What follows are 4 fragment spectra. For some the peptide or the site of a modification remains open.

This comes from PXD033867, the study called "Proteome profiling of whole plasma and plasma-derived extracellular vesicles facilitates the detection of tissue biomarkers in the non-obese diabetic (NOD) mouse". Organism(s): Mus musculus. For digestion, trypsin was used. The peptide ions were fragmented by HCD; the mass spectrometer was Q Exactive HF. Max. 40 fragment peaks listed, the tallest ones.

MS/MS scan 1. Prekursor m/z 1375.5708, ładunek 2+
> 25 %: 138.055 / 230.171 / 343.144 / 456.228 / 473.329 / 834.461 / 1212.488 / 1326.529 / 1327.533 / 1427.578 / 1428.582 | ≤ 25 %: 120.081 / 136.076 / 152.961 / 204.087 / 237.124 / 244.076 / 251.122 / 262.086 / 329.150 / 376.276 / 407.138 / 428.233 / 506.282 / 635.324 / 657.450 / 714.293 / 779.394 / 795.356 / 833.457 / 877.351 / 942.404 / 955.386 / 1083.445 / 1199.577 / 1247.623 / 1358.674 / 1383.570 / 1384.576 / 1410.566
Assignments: 329.150 = y2 +YF; 506.282 = b2 +(tmt)-FE; 635.324 = b3 +E; 795.356 = b4 +C(cam); 955.386 = b5 +C(cam); 1083.445 = b6 +Q; 1212.488 = b7 +E; 1326.529 = b8 +N; 1427.578 = b9 +T; 343.144 = internal-PMN; 456.228 = internal-PMNI; 120.081 = imm. F; 136.076 = imm. Y; 230.171 = whole tag; 1327.533 = b8 M+1; 1428.582 = b9 M+1
Rank 1: (tmt)-FEEC(cam)C(cam)QENTPMNIFMC(cam)TYF
Assignment confidence: high, 99%
Modified residues: a TMT 6/10/11-plex tag on the N-terminus, carbamidomethylation on C4, carbamidomethylation on C5 and carbamidomethylation on C16
Elemental formula: C116[13C]4H173N26[15N]O37S5

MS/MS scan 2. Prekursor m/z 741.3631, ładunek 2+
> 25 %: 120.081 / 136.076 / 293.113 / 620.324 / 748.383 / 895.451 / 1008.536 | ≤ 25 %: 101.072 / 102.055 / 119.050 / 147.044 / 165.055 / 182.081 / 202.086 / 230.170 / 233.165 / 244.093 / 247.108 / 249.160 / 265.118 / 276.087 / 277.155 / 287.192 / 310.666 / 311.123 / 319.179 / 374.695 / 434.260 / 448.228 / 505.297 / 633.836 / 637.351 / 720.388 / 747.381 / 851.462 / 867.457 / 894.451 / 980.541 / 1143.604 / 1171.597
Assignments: 182.081 = y1 +Y; 311.123 = y2 +E; 287.192 = b1 +(tmt)-G; 434.260 = b2 +F; 505.297 = b3 +A; 620.324 = b4 +D; 748.383 = b5 +Q; 895.451 = b6 +F; 1008.536 = b7 +L; 1171.597 = b8 +Y; 293.113 = y2-H2O; 720.388 = a5; 867.457 = a6; 980.541 = a7; 1143.604 = a8; 244.093 = internal-DQ; 249.160 = internal-LY-CO; 277.155 = internal-LY; 101.072 = imm. Q; 102.055 = imm. E; 120.081 = imm. F; 136.076 = imm. Y; 230.170 = whole tag
Rank 1: (tmt)-GFADQFLYEY
Assignment confidence: high, 99%
Modified residues: a TMT 6/10/11-plex tag on the N-terminus
Elemental formula: C69[13C]4H97N12[15N]O20

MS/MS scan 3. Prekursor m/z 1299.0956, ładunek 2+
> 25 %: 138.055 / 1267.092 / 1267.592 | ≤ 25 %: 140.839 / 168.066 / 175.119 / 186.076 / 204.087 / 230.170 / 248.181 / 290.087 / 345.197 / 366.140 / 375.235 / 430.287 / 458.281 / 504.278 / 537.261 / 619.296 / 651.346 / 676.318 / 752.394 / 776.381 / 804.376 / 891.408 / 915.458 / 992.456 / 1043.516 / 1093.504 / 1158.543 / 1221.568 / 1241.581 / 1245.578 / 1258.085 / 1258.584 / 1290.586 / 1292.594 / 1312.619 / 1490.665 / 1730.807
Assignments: 175.119 = y1 +R; 375.235 = y3 +LS; 504.278 = y4 +E; 651.346 = y5 +F; 752.394 = y6 +T; 915.458 = y7 +Y; 1043.516 = y8 +Q; 1158.543 = y9 +D; 345.197 = b1 +(tmt)-D; 458.281 = b2 +L; 804.376 = b5 +C(cam)GQ(deam); 891.408 = b6 +S; 992.456 = b7 +T; 1093.504 = b8 +T; 1221.568 = b9 +Q; 1292.594 = b10 +A; 1241.581 = y10-CH4SO; 1312.619 = y11-CH4SO; 1490.665 = b12-CH4SO; 430.287 = a2; 776.381 = a5; 1267.092 = precursor-CH4SO++; 1290.586 = precursor-NH3++; 230.170 = whole tag; 1267.592 = precursor-CH4SO++ M+1
Rank 1: (tmt)-DLC(cam)GQ(deam)STTQAM(ox)DQYTFELSR
Assignment confidence: low, 50%
Other contenders: other (low, 50%)

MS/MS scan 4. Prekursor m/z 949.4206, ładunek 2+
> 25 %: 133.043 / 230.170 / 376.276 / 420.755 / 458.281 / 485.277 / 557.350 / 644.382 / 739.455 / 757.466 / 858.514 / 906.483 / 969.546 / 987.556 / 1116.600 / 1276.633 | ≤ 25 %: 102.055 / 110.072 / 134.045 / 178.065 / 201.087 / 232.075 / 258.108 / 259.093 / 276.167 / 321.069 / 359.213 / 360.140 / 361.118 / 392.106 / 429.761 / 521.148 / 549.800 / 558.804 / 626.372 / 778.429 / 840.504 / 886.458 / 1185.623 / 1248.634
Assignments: 134.045 = y1 +D; 359.213 = b1 +(tmt)-E; 458.281 = b2 +V; 557.350 = b3 +V; 644.382 = b4 +S; 757.466 = b5 +L; 858.514 = b6 +T; 987.556 = b7 +E; 1116.600 = b8 +E; 1276.633 = b9 +C(cam); 626.372 = b4-H2O; 739.455 = b5-H2O; 840.504 = b6-H2O; 969.546 = b7-H2O; 1248.634 = a9; 201.087 = internal-AE; 232.075 = internal-C(cam)A; 258.108 = internal-AEG; 259.093 = internal-EE; 321.069 = internal-C(cam)C(cam); 360.140 = internal-TEE; 361.118 = internal-C(cam)AE; 392.106 = internal-C(cam)C(cam)A; 521.148 = internal-EC(cam)C(cam)A; 102.055 = imm. E; 133.043 = imm. C(cam); 230.170 = whole tag
Rank 1: (tmt)-EVVSLTEEC(cam)C(cam)AEGAD
Assignment confidence: high, 99%
Modified residues: a TMT 6/10/11-plex tag on the N-terminus, carbamidomethylation on C9 and carbamidomethylation on C10
Elemental formula: C73[13C]4H125N18[15N]O32S2